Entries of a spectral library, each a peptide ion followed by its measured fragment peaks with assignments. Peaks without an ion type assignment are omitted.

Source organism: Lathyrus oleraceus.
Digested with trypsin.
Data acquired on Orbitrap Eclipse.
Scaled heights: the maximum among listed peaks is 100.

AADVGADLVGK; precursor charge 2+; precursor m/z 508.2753
84.080 (31) [imm. K-17] 86.096 (38) [imm. L/I] 115.086 (57) [a2] 129.102 (42) [y1-18] 130.086 (14) [y1-17]
143.081 (27) [b2] 147.113 (23) [y1] 186.123 (8) [y2-18] 187.108 (36) [y2-17] 204.134 (23) [y2]
244.093 (8) [internal GAD] 258.109 (81) [b3] 303.204 (17) [y3] 329.183 (23) [a4] 343.161 (6) [internal ADVG]
357.178 (19) [b4] 414.195 (9) [b5] 416.288 (9) [y4] 531.313 (9) [y5] 602.354 (11) [y6]
659.375 (100) [y7] 758.443 (25) [y8] 873.472 (37) [y9]
ID confidence: very high

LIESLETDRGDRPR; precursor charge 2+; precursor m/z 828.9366
199.180 (2) [a2] 272.171 (6) [y2] 411.246 (1) [y3-17] 428.273 (10) [y3] 477.746 (1) [y8-18^2]
486.751 (2) [y8^2] 600.322 (2) [y5] 642.326 (2) [y11-18^2] 651.331 (4) [y11^2] 693.355 (2) [b12^2]
741.881 (5) [b13^2] 756.421 (3) [y6] 819.931 (100) [parent-18^2] 901.452 (2) [b8] 1057.546 (1) [b9]
1211.588 (2) [b11-18] 1229.599 (13) [b11] 1385.697 (2) [b12]
ID confidence: very high

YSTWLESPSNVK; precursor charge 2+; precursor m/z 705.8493
129.102 (9) [y1-18] 130.086 (4) [y1-17] 136.075 (41) [imm. Y] 147.112 (9) [y1] 159.091 (31) [imm. W]
185.092 (2) [internal SP] 223.108 (20) [a2] 233.092 (14) [b2-18] 246.181 (3) [y2] 251.103 (9) [b2]
260.139 (23) [internal TW-28] 270.124 (9) [internal TW-18] 272.175 (9) [internal WL-28] 281.125 (3) [internal PSN-18] 288.134 (24) [internal TW]
299.136 (7) [internal PSN] 300.171 (6) [internal WL] 334.140 (31) [b3-18] 343.198 (4) [y3-17] 352.151 (6) [b3]
357.156 (7) [internal STW-18] 360.225 (8) [y3] 375.168 (6) [internal STW] 386.168 (4) [internal SPSN] 398.203 (7) [internal PSNV]
401.217 (4) [internal TWL] 429.215 (5) [internal WLE] 447.257 (5) [y4] 488.252 (4) [internal STWL] 510.235 (9) [a4]
520.222 (8) [b4-18] 521.764 (4) [y9-17^2] 526.301 (3) [y5-18] 527.283 (7) [y5-17] 538.227 (2) [b4]
544.310 (53) [y5] 571.797 (8) [y10-18^2] 613.332 (5) [y6-18] 631.342 (64) [y6] 633.302 (3) [b5-18]
742.377 (20) [y7-18] 760.385 (95) [y7] 855.460 (6) [y8-18] 873.469 (100) [y8] 1059.548 (42) [y9]
1160.593 (12) [y10] 1247.627 (9) [y11]
ID confidence: very high